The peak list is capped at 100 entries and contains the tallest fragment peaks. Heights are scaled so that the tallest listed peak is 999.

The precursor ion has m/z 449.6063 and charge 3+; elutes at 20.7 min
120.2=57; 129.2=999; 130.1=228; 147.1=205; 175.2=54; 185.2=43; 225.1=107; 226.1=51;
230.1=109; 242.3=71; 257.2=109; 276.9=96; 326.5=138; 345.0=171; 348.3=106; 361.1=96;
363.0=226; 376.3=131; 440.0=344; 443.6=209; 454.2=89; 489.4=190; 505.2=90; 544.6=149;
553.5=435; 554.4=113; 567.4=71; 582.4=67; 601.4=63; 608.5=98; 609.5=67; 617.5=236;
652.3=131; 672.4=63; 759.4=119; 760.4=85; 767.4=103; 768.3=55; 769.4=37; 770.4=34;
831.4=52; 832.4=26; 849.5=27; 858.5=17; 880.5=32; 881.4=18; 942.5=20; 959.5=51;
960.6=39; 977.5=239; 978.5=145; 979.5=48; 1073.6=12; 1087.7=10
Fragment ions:
ion	m/z
y1 +K	147.1
y3 +TK	376.3
y4 +E	505.2
y5 +F	652.3
y6 +D	767.4
y7 +L	880.5
y8 +P	977.5
y8 2+	489.4
y9 2+ +K	553.5
y10 2+ +K	617.5
b2 +LK	242.3
b6 2+	348.3
y1-H2O	129.2
y2-H2O	257.2
y8-H2O	959.5
y10-H2O 2+	608.5
b2-NH3	225.1
y5 2+ or y8 3+	326.5
p-H2O 3+	443.6
imm(F)	120.2
y6 isotope	768.3
y7 isotope	881.4
y8 isotope	978.5
Likeliest peptide: LKKPLDFETKK
Confidence: 0.99
Also possible: n/a
Elemental formula: C63H107N15O17
Monoisotopic mass: 1345.7969 Da
Precursor error: +0.1 ppm
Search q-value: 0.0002
Protein match: Cadherin-12 (Cdh12, Q5RJH3)
Protein positions: 332-342
Organism: Mus musculus
Residues whose order the peaks leave open: T9-K10

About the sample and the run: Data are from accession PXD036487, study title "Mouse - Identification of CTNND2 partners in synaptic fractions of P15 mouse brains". Species: Mus musculus. Sample details: strain: Swiss; material: brain synaptic membrane fraction; time: postnatal day 15. Protease for the digest: trypsin. Mass spectrometer Orbitrap Fusion, fragmentation HCD. Fragment m/z values are accurate only to about 0.5.